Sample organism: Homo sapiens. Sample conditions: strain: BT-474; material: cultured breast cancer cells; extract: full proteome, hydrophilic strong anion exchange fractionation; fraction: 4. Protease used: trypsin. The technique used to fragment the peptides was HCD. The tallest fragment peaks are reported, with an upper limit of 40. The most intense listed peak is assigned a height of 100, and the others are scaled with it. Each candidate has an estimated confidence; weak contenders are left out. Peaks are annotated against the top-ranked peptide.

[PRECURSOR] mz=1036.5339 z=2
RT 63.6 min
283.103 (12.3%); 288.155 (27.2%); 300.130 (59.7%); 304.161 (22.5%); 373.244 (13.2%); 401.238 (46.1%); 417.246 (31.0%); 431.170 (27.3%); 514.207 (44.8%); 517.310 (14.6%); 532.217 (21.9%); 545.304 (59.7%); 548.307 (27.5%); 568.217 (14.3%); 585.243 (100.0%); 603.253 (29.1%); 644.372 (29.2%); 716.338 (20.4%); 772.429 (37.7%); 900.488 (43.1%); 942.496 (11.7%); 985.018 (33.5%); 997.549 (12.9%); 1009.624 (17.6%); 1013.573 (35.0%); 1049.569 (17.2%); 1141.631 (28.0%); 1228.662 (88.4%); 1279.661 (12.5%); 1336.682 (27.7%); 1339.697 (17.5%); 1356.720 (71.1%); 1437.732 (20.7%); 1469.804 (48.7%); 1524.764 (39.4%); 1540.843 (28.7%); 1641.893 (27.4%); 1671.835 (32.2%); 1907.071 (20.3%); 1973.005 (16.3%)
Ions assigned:
585.243 → b(5)-H2O
1228.662 → y(10)
1356.720 → y(11)
545.304 → y(4)
300.130 → b(2)
1469.804 → y(12)
514.207 → b(4)-H2O
900.488 → y(7)
772.429 → y(6)
1013.573 → y(8)
417.246 → y(3)
644.372 → y(5)
603.253 → b(5)
1540.843 → y(13)
1141.631 → y(9)
1641.893 → y(14)
431.170 → b(3)
304.161 → y(2)
532.217 → b(4)
716.338 → b(6)
1339.697 → y(11)-NH3
283.103 → b(2)-NH3
Putative peptide: [Carbamyl]-QQMTALQSQLQQVQLER
Est. probability: 0.99
Error: +2.5 ppm; Bond coverage: 14 of 16; Residues the ladder does not order: Q1-Q2, E16-R17